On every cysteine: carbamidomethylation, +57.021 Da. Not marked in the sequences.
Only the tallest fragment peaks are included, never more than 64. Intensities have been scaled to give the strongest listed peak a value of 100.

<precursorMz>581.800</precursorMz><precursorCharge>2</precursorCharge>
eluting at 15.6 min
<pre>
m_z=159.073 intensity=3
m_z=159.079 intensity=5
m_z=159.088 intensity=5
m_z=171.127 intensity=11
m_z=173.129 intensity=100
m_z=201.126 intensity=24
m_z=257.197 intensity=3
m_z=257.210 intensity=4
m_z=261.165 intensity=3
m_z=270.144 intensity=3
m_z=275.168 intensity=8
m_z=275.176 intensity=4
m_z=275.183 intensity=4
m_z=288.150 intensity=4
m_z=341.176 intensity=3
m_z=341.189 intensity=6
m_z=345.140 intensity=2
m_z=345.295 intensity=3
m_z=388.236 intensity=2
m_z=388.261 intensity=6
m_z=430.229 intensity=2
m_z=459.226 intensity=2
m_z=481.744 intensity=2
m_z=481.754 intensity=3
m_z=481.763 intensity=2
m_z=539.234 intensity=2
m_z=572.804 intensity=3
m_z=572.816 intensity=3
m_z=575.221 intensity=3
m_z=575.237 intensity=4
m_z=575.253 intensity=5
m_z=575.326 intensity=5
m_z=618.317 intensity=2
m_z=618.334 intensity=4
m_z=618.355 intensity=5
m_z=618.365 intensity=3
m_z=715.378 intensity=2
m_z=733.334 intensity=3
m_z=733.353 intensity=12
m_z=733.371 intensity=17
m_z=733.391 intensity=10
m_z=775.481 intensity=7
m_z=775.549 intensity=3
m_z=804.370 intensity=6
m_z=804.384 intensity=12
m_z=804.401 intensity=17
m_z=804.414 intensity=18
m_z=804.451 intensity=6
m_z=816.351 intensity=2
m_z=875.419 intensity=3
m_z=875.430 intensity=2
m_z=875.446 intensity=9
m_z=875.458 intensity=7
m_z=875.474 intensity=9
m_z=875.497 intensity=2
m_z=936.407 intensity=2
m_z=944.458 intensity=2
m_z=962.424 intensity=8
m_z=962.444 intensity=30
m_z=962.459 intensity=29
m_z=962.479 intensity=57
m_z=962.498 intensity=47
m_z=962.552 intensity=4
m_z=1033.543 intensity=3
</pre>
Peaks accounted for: 173.129 a2, 201.126 b2, 270.144 b3-H2O, 275.168 y3, 288.150 b3, 341.176 b4-H2O, 345.140 int(SAAD), 388.261 y4, 430.229 b5, 481.744 y10²⁺, 572.804 precursor-H2O²⁺, 618.355 y6, 733.371 y7, 804.414 y8, 875.446 y9, 944.458 y10-H2O, 962.479 y10
Proposed sequence: SISAADTEIGAK - confident, 99%
Modified residues: none
Chemical formula: C48H83N13O20
Theoretical neutral mass: 1161.5877 Da
Protein: Chaperonin GroEL (groL, A0A423V5M7)
Residues: 148-159
Order not shown by the fragments: S1-I2, T7-E8, G10-K12

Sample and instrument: The sample material stems from Streptomyces globisporus. Mycelium sonicated in ammonium bicarbonate, TCA/acetone precipitation, DTT reduction, iodoacetamide alkylation, trypsin/LysC digestion; microflow C18 LC (90 min gradient) on a TripleTOF 5600, positive ESI, data-dependent acquisition. The proteins had been digested by trypsin. Measured on TripleTOF 5600.